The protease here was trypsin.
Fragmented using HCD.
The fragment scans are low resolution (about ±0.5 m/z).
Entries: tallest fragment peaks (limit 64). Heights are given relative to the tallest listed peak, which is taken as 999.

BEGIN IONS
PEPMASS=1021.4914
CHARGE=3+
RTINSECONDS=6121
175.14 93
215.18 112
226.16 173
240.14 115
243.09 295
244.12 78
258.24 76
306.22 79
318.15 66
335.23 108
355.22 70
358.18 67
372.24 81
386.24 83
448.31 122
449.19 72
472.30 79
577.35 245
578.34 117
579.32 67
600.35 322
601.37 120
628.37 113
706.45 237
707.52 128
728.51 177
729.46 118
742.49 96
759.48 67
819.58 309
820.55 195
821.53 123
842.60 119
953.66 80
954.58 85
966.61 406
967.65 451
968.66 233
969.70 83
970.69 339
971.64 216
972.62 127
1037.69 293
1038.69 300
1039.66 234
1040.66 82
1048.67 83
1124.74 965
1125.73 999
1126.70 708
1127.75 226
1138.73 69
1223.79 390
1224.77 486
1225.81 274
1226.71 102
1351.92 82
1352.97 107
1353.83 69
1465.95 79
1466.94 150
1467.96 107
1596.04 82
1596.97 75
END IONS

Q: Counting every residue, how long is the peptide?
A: 27 residues long.

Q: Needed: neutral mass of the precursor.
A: The m/z less the proton mass (1.00728), all multiplied by 3, is 3061.452 Da.

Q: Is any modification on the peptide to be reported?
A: Yes, this peptide carries carbamidomethylation on C13 and carbamidomethylation on C26.

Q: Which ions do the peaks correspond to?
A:
| m/z | ion |
|---|---|
| 175.14 | y1 |
| 335.23 | y2 |
| 448.31 | y3 |
| 577.35 | y4 |
| 706.45 | y5 |
| 819.58 | y6 |
| 966.61 | y7 |
| 1037.69 | y8 |
| 1124.74 | y9 |
| 1223.79 | y10 |
| 1351.92 | y11 |
| 1465.95 | y12 |
| 842.60 | b8 |
| 970.69 | b9 |
| 1138.73 | b11 |
| 318.15 | y2-NH3 |
| 953.66 | b9-NH3 |
| 578.34 | y4+i |
| 707.52 | y5+i |
| 820.55 | y6+i |
| 971.64 | b9+i |

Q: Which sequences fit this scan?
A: IEKPTGSEQPAGC(+57.02)LENQVSAFLEEIC(+57.02)R, 99%

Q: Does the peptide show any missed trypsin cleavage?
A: Zero.

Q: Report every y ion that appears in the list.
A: y1, y2, y3, y4, y5, y6, y7, y8, y9, y10, y11 and y12.

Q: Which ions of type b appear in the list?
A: b8, b9 and b11.